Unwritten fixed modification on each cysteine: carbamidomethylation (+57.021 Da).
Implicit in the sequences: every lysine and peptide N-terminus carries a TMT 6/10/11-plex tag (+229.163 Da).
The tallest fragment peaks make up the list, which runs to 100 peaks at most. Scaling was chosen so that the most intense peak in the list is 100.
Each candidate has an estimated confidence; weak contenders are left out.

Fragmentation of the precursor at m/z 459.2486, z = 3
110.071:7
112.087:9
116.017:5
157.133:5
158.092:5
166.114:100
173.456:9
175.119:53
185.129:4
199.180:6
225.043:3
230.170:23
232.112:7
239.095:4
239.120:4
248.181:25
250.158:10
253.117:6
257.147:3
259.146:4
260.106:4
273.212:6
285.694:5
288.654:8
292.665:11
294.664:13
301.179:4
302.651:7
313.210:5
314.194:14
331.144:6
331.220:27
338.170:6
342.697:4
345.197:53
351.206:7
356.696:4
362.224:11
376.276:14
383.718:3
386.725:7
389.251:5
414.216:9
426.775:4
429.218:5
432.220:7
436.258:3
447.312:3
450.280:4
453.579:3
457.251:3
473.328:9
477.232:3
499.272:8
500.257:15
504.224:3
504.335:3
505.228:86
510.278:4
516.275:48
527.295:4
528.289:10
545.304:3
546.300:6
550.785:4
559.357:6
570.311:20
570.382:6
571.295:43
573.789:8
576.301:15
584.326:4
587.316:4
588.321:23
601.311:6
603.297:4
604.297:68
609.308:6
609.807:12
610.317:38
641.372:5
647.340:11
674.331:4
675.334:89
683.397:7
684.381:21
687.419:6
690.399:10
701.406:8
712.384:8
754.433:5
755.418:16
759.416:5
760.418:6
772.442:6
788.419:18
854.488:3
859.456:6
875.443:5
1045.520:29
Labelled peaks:
y1	175.12
y2	331.22
y2^2	166.11
y4^2	259.15
y5	588.32
y5^2	294.66
y6	701.41
y6^2	351.21
y7	772.44
y7^2	386.73
y8^2	436.26
y9^2	516.28
b1	345.20
b2	505.23
b3	604.30
b4	675.33
b5	788.42
b6	859.46
b8	1045.52
b9^2	601.31
y1-NH3	158.09
y2-H2O	313.21
y2-NH3	314.19
y3-NH3	429.22
y4-H2O	499.27
y4-NH3	500.26
y5-H2O	570.31
y5-NH3	571.30
y6-H2O	683.40
y6-NH3	684.38
y6-NH3^2	342.70
y7-H2O	754.43
y7-NH3	755.42
y8-NH3	854.49
a2	477.23
a3	576.30
a4	647.34
a5	760.42
int(AI-CO)	157.13
int(AI)	185.13
int(CV-CO)	232.11
int(CV)	260.11
int(CVA)	331.14
imm(R-NH3)	112.09
intact tag	230.17
Candidates, best first:
- N(deam)CVAIAADRR (0.99)
Mass error: -0.1 ppm; Share of listed intensity explained: 71%; Bond coverage: 8 of 9; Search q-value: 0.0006; Protein match: Proteasome subunit beta type-3 (PSMB3, P49720); Protein positions: 18-27; Order taken from the database: A7-D8

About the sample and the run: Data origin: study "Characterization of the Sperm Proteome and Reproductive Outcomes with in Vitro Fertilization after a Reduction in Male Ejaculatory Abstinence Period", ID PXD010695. Sample organism: Homo sapiens. Conditions of this sample: material: sperm from semen; clinical group: normal. Cleavage enzyme: trypsin. The instrument was Orbitrap Fusion, and the fragmentation method was HCD.